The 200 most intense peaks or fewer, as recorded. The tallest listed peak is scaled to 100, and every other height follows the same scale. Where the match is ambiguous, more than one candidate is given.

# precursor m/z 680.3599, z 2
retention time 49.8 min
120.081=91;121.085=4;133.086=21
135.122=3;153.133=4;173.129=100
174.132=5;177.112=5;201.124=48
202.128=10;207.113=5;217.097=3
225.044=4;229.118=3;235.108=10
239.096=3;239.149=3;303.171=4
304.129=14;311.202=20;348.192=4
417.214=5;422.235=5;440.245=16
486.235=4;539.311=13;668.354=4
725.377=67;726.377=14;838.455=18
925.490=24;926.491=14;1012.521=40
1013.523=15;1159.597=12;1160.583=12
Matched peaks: 153.13 = y1 | 311.20 = y3 | 440.25 = y4 | 539.31 = y5 | 668.35 = y6 | 725.38 = y7 | 838.46 = y8 | 925.49 = y9 | 1012.52 = y10 | 1159.60 = y11 | 201.12 = b2 | 348.19 = b3 | 135.12 = y1-18 | 422.24 = y4-18 | 417.21 = b4-18 | 173.13 = a2 | 207.11 = int FS-28 | 217.10 = int FS-18 | 229.12 = int EV | 235.11 = int FS | 120.08 = imm F | 121.09 = imm F M+1 | 174.13 = a2 M+1 | 202.13 = b2 M+1 | 726.38 = y7 M+1 | 926.49 = y9 M+1 | 1013.52 = y10 M+1
Possible peptides:
1. SLFSSIGEVESAK(+6) [99%]
Molecular formula: C53[13C]6H96N14O22 | Bond coverage: 10 of 12 | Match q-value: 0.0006 | Species: Mus musculus | Neutral mass: 1358.705 Da | Order taken from the database: S1-L2, S11-A12

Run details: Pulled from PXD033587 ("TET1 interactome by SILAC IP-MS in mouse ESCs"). Species of origin: Mus musculus. The study asks whether TET1 has catalytic activity-independent functions at bivalent genes in mouse embryonic stem cells by mapping its protein interactome. FLAG-tagged TET1 immunoprecipitates were compared with empty-vector immunoprecipitates by SILAC, in two label-swapped biological replicates. Sample conditions: material: embryonic stem cells; silac mix: Tet1 FLAG IP (light) vs empty vector IP (heavy). Protein digestion was performed with trypsin. Peptides were fragmented with HCD and the spectra were recorded on LTQ Orbitrap Velos.